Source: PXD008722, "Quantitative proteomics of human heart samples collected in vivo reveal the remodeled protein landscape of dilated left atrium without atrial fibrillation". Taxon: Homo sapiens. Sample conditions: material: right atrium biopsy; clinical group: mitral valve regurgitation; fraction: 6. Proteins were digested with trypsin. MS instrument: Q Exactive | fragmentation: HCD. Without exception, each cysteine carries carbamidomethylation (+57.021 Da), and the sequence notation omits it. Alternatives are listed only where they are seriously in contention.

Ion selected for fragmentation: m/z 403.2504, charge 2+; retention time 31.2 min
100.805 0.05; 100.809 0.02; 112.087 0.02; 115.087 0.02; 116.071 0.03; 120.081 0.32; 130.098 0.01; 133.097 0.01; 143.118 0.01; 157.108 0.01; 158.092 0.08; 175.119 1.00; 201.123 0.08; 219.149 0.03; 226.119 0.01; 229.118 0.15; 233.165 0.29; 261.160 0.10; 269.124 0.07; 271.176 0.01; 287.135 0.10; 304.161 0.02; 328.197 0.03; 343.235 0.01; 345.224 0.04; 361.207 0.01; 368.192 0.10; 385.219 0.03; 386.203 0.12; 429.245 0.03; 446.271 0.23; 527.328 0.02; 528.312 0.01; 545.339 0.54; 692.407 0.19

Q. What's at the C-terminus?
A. Arginine [R].

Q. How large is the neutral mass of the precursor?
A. 804.486 Da, obtained as 2 × (m/z − 1.00728).

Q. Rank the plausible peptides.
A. LFVTGIR
Probability: 99%

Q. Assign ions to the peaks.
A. 175.119 [y1], 345.224 [y3], 446.271 [y4], 545.339 [y5], 692.407 [y6], 261.160 [b2], 157.108 [y1-H2O], 158.092 [y1-NH3], 271.176 [y2-NH3], 328.197 [y3-NH3], 429.245 [y4-NH3], 527.328 [y5-H2O], 528.312 [y5-NH3], 233.165 [a2], 201.123 [int. VT], 112.087 [imm. R-NH3], 120.081 [imm. F]